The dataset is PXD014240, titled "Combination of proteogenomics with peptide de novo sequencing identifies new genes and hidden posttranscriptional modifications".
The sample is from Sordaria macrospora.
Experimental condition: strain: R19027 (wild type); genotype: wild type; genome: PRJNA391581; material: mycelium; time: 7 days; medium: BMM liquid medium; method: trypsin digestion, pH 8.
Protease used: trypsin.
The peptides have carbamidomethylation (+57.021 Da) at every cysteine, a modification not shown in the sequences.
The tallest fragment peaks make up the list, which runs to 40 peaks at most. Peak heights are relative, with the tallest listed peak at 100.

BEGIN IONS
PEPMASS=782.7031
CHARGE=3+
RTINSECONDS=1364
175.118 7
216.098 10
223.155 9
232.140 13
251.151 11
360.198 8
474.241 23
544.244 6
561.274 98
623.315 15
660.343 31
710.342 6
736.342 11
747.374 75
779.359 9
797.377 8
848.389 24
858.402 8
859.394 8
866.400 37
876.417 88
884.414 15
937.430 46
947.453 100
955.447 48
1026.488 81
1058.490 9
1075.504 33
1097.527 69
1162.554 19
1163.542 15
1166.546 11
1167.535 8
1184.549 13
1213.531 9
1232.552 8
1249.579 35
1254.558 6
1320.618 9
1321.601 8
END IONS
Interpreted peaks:
175.118 y1
232.140 y2
360.198 y3
474.241 y4
561.274 y5
660.343 y6
747.374 y7
876.417 y8
947.453 y9
1075.504 y10
1162.554 y11
1249.579 y12
1320.618 y13
251.151 b2
623.315 b6
710.342 b7
797.377 b8
884.414 b9
955.447 b10
1026.488 b11
1097.527 b12
1184.549 b13
544.244 y5-NH3
858.402 y8-H2O
859.394 y8-NH3
1058.490 y10-NH3
1232.552 y12-NH3
779.359 b8-H2O
866.400 b9-H2O
937.430 b10-H2O
1166.546 b13-H2O
223.155 a2
216.098 int. SQ
Sequence: HIGTVDSSSAAASSQAESVSNQGR (99%)
Modifications: none
Chemical formula: C92H152N32O40
Error: +1.3 ppm
Share of listed intensity explained: 92%
Backbone bonds with an ion: 19 of 23
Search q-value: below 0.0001
Protein match: alpha-1,2-Mannosidase (SMACR_03884, A0A8S8ZS51)
Organism: Sordaria macrospora